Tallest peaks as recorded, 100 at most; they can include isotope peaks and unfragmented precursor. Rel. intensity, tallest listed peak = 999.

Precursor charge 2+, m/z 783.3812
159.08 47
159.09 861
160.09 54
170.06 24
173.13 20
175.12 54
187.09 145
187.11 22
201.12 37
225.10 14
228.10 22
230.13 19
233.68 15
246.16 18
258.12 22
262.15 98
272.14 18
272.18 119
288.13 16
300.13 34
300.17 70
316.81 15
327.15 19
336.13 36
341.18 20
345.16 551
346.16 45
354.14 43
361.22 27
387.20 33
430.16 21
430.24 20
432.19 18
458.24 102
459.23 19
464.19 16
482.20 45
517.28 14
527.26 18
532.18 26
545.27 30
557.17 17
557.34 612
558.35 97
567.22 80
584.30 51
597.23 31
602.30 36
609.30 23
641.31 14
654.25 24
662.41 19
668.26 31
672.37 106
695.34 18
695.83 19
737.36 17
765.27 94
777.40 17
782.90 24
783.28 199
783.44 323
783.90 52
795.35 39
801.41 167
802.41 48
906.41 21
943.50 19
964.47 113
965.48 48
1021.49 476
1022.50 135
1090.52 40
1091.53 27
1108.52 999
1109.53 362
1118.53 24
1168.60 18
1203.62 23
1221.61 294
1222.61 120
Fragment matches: y_1 175.12; y_2 262.15; y_3 361.22; y_5 557.34; y_6 672.37; y_7 801.41; y_8 964.47; y_9 1021.49; y_10 1108.52; y_11 1221.61; b_2 159.08; b_3 345.16; b_4 458.24; b_5 545.27; b_6 602.30; y_10-H2O 1090.52; y_12-H2O 2+ 695.34; y_12-NH3 2+ 695.83; b_3-H2O 327.15; b_5-H2O 527.26; internal LS-CO 173.13; internal VS 187.11; internal LS 201.12; internal AW-CO 230.13; internal AW 258.12; internal WL-CO 272.18; internal WL 300.17; internal WLS 387.20; immonium W 159.09; immonium W 13C 160.09; b_3 13C 346.16; y_5 13C 558.35; y_7 13C 802.41; y_9 13C 1022.50; y_10-H2O 13C 1091.53; y_10 13C 1109.53; y_11 13C 1222.61
Ranked matches:
  SAWLSGYEDPVVSR (prob. 0.99)
Mods: none; Elemental formula: C70H104N18O23; Calculated mass: 1564.7522 Da; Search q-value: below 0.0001; Observed mass: 1564.748 Da; Order not fixed by the main ion series: S1-A2, P10-V11

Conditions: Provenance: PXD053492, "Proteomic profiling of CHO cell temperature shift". The sample was taken from Cricetulus griseus. Conditions of this sample: strain: CHO-K1 (monoclonal antibody producing); material: cells; medium: SFM-II; treatment: 37 °C (no shift). Proteolysis was carried out with trypsin. Instrument: Orbitrap Eclipse; fragmentation: HCD.